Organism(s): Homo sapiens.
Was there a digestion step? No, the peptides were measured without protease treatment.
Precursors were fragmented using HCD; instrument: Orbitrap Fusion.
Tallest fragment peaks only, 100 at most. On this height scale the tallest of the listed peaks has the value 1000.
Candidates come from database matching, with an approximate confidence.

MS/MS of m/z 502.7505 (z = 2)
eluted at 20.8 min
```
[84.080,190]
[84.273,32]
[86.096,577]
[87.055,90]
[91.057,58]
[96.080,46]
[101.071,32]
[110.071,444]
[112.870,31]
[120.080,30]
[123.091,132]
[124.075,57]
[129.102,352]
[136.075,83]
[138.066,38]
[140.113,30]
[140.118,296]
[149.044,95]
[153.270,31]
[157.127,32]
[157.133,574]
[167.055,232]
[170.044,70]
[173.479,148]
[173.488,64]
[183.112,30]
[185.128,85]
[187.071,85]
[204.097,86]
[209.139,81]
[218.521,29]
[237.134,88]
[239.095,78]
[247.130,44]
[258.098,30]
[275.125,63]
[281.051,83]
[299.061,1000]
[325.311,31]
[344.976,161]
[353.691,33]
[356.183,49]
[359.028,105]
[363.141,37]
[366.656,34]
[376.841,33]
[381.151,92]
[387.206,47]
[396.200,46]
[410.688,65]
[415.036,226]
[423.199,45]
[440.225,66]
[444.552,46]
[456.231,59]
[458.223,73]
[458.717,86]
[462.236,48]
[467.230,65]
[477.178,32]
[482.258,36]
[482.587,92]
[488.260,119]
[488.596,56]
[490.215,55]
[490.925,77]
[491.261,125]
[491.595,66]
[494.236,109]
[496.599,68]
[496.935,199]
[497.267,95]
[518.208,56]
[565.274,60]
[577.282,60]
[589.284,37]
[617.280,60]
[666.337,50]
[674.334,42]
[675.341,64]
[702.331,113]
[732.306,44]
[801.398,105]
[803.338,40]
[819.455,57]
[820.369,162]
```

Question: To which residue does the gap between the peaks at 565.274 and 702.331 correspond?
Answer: Subtraction gives 137.057, which matches the residue mass of histidine (H) (137.059).

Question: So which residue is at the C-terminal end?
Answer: A = alanine.

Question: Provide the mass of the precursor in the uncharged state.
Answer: Neutral mass = 2 × (m/z − 1.00728) = 1003.486 Da.

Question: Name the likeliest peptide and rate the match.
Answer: ALNEHHVNA
Assignment confidence: very high, 99%

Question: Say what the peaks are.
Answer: 204.097 y2; 440.225 y4; 577.282 y5; 820.369 y7; 410.688 y7^2; 467.230 y8^2; 185.128 b2; 565.274 b5; 702.331 b6; 801.398 b7; 458.223 b8^2; 187.071 y2-17; 423.199 y4-17; 803.338 y7-17; 458.717 y8-17^2; 157.133 a2; 674.334 a6; 494.236 prec-17^2; 363.141 int(NEH-18); 381.151 int(NEH); 518.208 int(NEHH); 86.096 imm. L/I; 87.055 imm. N; 110.071 imm. H

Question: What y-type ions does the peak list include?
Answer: y2, y4, y5, y7 and y8.